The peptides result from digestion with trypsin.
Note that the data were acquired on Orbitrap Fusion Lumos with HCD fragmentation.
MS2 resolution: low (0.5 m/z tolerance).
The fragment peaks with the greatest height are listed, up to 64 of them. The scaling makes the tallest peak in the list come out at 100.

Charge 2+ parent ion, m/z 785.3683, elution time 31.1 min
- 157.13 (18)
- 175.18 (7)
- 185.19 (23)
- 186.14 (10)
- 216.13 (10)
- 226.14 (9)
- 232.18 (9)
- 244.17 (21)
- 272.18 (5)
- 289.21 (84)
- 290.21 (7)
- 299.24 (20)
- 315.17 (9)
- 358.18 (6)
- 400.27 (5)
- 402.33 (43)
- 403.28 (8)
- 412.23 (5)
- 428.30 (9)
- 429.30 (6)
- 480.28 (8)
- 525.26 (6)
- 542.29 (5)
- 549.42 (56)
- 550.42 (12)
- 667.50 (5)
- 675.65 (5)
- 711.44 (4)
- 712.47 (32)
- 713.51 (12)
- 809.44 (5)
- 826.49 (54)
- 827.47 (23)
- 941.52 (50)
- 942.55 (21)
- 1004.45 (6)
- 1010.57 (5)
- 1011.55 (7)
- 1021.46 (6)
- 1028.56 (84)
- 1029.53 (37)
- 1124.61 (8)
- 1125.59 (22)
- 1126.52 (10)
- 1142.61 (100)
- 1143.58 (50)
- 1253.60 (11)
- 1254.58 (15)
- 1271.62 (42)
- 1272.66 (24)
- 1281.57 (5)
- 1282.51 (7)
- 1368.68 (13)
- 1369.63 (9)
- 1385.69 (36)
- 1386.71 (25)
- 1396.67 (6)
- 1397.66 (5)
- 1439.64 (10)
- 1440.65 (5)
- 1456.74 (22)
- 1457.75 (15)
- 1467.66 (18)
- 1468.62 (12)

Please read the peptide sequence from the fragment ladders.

From precursor m/z 785.3683 and charge 2+, the neutral mass comes to 1568.722 Da.

y series, C-terminal residue first, counted from water plus a proton (19.018):
y1 175.18: +156.16 = R
y2 232.18: +57.00 = G
y3 289.21: +57.03 = G
y4 402.33: +113.12 = L/I
y5 549.42: +147.09 = F
y6 712.47: +163.05 = Y
y7 826.49: +114.02 = N
y8 941.52: +115.03 = D
y9 1028.56: +87.04 = S
y10 1142.61: +114.05 = N
y11 1271.62: +129.01 = E
y12 1385.69: +114.07 = N
y13 1456.74: +71.05 = A
MH+ minus the last y ion: 112.99 = L/I

From a start of one proton (1.007), the b ions read from the N-terminal end:
b2 185.19: +184.18 = perhaps A + L/I, or P + S (order unknown)
b3 299.24: +114.05 = N
b4 428.30: +129.06 = E
b5 542.29: +113.99 = N
b? 1021.46: +479.17 = a gap (residues unknown)
b? 1281.57: +260.11 = perhaps E + M, or F + L/I, or L/I + M(+15.99), or P + Y (order unknown)
From the final b ion to the full peptide (MH+, water subtracted): 270.15 = perhaps N + R (order unknown)

Matched peptide: IANENSDNYFIGGR. Calculated mass: 1568.722 Da. These steps cannot tell L from I.

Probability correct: 99%
Matched peaks: y1-H2O or a2 157.13, y1 175.18, b2 185.19, y2 232.18, y3-NH3 272.18, y3 289.21, b3 299.24, a4 400.27, y4 402.33, y4 isotope 403.28, b4 428.30, b5-NH3 525.26, b5 542.29, y5 549.42, y5 isotope 550.42, y6 712.47, y6 isotope 713.51, y7-NH3 809.44, y7 826.49, y7 isotope 827.47, y8 941.52, y8 isotope 942.55, b9-NH3 1004.45, y9-H2O 1010.57, y9-NH3 1011.55, b9 1021.46, y9 1028.56, y9 isotope 1029.53, y10-H2O 1124.61, y10-NH3 1125.59, y10-NH3 isotope 1126.52, y10 1142.61, y10 isotope 1143.58, y11-H2O 1253.60, y11-NH3 1254.58, y11 1271.62, y11 isotope 1272.66, b11 1281.57, y12-NH3 1368.68, y12-NH3 isotope 1369.63, y12 1385.69, y12 isotope 1386.71, y13-NH3 1439.64, y13-NH3 isotope 1440.65, y13 1456.74, y13 isotope 1457.75